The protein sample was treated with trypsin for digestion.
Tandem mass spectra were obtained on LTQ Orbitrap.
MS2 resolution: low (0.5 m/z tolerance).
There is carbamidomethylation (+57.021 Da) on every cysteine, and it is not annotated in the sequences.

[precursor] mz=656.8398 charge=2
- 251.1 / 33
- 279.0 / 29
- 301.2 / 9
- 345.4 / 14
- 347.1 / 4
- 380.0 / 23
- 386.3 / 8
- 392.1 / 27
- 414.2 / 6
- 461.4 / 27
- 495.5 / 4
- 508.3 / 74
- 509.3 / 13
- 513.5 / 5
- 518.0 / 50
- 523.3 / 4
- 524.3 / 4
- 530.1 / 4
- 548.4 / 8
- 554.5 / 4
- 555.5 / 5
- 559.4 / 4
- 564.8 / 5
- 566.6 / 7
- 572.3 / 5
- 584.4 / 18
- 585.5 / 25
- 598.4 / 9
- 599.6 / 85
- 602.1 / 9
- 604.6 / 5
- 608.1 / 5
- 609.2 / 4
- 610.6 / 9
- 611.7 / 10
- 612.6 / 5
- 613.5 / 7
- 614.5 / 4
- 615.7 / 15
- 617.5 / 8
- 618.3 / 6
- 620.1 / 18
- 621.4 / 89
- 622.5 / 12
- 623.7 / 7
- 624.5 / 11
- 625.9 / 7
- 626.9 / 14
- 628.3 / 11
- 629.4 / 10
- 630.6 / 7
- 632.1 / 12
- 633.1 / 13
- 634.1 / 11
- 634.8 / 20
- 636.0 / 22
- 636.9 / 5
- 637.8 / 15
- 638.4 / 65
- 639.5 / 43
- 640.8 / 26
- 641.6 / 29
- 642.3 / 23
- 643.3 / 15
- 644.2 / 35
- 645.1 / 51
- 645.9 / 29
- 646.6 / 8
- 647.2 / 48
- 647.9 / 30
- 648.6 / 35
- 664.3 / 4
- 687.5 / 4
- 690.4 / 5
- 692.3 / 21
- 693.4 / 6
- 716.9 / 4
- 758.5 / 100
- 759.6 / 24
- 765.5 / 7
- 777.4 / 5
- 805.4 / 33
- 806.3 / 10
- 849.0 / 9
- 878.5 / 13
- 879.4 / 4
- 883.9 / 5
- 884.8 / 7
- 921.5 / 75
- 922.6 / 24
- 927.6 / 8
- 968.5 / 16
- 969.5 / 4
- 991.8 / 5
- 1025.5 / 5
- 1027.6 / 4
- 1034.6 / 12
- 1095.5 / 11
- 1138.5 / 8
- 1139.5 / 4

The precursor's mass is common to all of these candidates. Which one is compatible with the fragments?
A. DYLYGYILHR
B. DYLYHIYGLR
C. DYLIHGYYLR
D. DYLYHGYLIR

B, i.e. DYLYHIYGLR.

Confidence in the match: very strong
Annotation: 758.5 y6 | 621.4 y5 | 599.6 y9^2 | 921.5 y7 | 508.3 y4 | 518.0 y8^2 | 251.1 a2 | 805.4 b6 | 647.9 prec-H2O^2 | 279.0 b2 | 461.4 y7^2 | 392.1 b3 | 922.6 y7 13C | 759.6 y6 13C | 380.0 y6^2 | 692.3 b5 | 968.5 b7 | 345.4 y3 | 509.3 y4 13C | 622.5 y5 13C | 1034.6 y8 | 806.3 b6 13C | 1138.5 b9 | 693.4 b5 13C | 1025.5 b8 | 777.4 a6 | 969.5 b7 13C | 664.3 a5 | 1139.5 b9 13C